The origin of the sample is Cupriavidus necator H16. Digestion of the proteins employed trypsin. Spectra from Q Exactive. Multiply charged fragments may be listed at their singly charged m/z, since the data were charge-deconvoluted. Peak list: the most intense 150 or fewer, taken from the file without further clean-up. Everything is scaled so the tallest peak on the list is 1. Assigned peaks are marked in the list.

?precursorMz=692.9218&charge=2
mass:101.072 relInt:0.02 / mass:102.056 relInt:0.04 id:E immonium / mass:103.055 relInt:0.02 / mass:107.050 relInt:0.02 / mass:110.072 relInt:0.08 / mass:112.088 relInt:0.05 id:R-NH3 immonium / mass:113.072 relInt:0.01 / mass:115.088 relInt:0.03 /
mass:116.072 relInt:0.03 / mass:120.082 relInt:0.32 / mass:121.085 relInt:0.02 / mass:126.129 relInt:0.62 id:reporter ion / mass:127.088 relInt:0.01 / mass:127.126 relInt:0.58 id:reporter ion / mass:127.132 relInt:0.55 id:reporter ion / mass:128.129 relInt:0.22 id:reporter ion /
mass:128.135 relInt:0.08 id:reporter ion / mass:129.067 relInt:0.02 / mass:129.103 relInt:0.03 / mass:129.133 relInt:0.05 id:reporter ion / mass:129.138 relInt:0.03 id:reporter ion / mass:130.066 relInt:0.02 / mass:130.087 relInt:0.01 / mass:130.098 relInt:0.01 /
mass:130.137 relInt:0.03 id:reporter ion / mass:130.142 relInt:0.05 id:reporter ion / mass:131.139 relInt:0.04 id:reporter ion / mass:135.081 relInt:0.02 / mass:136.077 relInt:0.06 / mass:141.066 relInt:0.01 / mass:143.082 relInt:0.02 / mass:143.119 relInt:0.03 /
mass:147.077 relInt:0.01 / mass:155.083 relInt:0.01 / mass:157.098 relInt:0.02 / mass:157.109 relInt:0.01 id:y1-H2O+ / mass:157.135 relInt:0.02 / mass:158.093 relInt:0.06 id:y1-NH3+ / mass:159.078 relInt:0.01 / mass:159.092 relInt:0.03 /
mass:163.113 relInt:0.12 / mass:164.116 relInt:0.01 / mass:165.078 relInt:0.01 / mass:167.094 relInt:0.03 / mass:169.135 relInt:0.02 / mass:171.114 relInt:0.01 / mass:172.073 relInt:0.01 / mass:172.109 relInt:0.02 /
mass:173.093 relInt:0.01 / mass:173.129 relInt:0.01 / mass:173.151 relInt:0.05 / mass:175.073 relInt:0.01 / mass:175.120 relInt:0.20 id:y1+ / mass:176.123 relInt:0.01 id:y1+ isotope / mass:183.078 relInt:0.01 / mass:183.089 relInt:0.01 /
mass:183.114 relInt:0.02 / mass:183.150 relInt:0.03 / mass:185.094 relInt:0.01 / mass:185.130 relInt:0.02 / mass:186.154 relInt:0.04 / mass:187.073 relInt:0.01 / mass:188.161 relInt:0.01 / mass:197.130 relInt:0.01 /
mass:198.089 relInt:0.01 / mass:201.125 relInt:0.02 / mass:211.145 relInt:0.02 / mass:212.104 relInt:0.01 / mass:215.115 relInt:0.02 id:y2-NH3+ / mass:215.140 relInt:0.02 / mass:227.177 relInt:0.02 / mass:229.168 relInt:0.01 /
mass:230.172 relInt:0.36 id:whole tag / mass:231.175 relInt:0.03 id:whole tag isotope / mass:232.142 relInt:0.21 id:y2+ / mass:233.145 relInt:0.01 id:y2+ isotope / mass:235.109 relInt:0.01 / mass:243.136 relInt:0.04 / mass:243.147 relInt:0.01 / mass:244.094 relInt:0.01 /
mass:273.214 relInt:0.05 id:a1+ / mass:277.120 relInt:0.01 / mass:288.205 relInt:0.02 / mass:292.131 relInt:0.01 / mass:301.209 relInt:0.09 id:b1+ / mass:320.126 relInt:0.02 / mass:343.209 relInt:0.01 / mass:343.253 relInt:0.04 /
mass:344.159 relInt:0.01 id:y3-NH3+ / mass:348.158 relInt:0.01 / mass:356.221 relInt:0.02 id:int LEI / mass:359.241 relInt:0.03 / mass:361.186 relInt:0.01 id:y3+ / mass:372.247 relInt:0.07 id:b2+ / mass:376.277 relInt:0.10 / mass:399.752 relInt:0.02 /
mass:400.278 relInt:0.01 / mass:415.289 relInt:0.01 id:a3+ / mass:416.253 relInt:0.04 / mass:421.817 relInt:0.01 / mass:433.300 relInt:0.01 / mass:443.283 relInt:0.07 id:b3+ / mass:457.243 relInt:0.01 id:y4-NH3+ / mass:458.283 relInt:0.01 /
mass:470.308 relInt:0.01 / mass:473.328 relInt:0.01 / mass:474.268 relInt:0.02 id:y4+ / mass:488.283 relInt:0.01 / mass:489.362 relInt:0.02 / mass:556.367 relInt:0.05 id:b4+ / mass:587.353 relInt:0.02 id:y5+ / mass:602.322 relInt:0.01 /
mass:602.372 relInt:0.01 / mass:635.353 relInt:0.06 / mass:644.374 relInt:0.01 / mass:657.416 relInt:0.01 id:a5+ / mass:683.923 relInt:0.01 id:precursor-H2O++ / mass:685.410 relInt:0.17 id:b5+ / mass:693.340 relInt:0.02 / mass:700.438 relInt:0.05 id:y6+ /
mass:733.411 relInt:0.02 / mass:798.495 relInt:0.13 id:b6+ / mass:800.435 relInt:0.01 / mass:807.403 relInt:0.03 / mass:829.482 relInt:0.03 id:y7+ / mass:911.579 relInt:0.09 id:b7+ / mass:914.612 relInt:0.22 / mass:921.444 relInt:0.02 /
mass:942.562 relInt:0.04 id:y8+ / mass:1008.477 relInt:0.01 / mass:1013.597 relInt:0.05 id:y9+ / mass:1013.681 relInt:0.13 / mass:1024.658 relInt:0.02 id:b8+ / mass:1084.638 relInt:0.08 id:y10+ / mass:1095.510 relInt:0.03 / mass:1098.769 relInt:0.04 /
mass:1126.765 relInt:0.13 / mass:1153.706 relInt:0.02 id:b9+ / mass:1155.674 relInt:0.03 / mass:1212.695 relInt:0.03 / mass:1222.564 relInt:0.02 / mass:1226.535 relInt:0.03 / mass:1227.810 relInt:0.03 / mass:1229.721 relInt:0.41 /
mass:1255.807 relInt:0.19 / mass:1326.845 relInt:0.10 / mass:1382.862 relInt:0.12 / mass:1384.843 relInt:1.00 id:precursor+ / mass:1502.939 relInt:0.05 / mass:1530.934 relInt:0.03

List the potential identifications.
[+229.1629]-AAALEILLEGR (almost certain)

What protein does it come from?
Enoyl-CoA hydratase/isomerase (H16_A2979, Q0K7G6), residues 157 to 167.

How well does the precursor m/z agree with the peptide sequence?
Error in ppm: +0.1 (calculated m/z 692.9217).

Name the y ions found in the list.
y1, y2, y3, y4, y5, y6, y7, y8, y9 and y10.

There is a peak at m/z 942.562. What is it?
m/z 942.562 is assigned as y8+, that is, the last 8 residues (LEILLEGR), charge 1+.